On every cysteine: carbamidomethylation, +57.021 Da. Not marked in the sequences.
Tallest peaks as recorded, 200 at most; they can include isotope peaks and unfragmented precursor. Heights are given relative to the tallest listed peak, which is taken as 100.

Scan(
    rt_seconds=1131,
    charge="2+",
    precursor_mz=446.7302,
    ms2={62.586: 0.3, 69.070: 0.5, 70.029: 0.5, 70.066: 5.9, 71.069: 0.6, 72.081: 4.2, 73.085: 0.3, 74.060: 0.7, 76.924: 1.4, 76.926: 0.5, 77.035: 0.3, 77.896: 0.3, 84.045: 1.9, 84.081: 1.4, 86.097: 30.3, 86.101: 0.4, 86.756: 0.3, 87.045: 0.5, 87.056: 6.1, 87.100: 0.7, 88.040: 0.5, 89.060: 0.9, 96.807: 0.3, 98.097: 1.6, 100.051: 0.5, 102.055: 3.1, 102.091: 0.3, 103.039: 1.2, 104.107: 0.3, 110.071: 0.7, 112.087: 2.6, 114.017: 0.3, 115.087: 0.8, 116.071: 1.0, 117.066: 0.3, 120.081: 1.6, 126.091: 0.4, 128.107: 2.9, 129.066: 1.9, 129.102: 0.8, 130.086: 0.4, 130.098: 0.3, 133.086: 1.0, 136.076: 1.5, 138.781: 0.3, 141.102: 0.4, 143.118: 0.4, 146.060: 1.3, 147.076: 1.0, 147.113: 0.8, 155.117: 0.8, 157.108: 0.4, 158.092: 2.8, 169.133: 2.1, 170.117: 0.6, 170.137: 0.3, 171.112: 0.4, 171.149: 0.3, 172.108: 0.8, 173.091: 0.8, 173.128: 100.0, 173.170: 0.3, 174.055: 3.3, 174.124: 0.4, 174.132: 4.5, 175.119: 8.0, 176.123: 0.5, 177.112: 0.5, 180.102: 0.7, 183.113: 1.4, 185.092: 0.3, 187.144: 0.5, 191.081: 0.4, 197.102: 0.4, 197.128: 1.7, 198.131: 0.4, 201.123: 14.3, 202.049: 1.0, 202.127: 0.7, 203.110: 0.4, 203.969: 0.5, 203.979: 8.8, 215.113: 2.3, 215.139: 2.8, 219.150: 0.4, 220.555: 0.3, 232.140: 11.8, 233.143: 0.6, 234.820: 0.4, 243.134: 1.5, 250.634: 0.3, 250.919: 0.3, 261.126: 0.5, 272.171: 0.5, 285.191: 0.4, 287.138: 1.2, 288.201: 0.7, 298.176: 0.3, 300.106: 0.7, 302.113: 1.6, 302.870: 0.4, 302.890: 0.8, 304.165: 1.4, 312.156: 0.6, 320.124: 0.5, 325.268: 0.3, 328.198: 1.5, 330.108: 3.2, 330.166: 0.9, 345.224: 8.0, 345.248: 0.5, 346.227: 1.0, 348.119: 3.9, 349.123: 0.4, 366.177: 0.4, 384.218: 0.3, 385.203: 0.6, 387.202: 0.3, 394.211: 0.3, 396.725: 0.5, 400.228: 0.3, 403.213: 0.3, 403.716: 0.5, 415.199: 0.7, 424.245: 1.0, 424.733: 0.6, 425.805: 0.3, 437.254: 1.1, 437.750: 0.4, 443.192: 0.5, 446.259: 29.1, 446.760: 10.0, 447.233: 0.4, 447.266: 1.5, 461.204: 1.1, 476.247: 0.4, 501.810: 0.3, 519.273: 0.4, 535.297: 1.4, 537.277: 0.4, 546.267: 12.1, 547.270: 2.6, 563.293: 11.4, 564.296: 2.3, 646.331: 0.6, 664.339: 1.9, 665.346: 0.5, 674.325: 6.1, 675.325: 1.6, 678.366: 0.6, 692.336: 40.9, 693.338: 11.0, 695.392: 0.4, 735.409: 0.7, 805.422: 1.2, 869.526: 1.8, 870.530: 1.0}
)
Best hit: SLEW[Dioxidation]IGR
Conf.: 0.90
Modifications: dioxidation on W4 | Molecular formula: C39H61N11O13 | Calculated mass: 891.4450 Da | Precursor error: +0.9 ppm | Matched intensity: 67% | Bonds covered: 6 of 6 | Residues the ladder does not order: none
Explained peaks: 84.045 E-H2O immonium | 86.097 L/I immonium | 102.055 E immonium | 112.087 R-NH3 immonium | 143.118 internal-IG-CO | 157.108 y(1)-H2O | 158.092 y(1)-NH3 | 171.112 internal-IG | 173.128 a(2) | 175.119 y(1) | 176.123 y(1) 13C | 183.113 b(2)-H2O | 201.123 b(2) | 202.127 b(2) 13C | 215.113 y(2)-NH3 | 215.139 internal-LE-CO | 232.140 y(2) | 233.143 y(2) 13C | 243.134 internal-LE | 312.156 b(3)-H2O | 320.124 internal-EW[Dioxidation]-CO | 328.198 y(3)-NH3 | 330.108 internal-EW[Dioxidation]-H2O | 330.166 b(3) | 345.224 y(3) | 346.227 y(3) 13C | 348.119 internal-EW[Dioxidation] | 349.123 internal-EW[Dioxidation] 13C | 394.211 y(6)-H2O++ | 403.213 y(6)++ | 443.192 internal-LEW[Dioxidation]-H2O | 461.204 internal-LEW[Dioxidation] | 546.267 y(4)-NH3 | 547.270 y(4)-NH3 13C | 563.293 y(4) | 564.296 y(4) 13C | 674.325 y(5)-H2O | 675.325 y(5)-H2O 13C | 692.336 y(5) | 693.338 y(5) 13C | 805.422 y(6)

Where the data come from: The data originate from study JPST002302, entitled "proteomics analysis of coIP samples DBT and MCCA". Sample source (organism): Mus musculus. Recorded for this sample: treatment: IgG control pull-down. Proteins were cut into peptides with trypsin. Mass spectrometer: Q Exactive. Fragmentation method: HCD.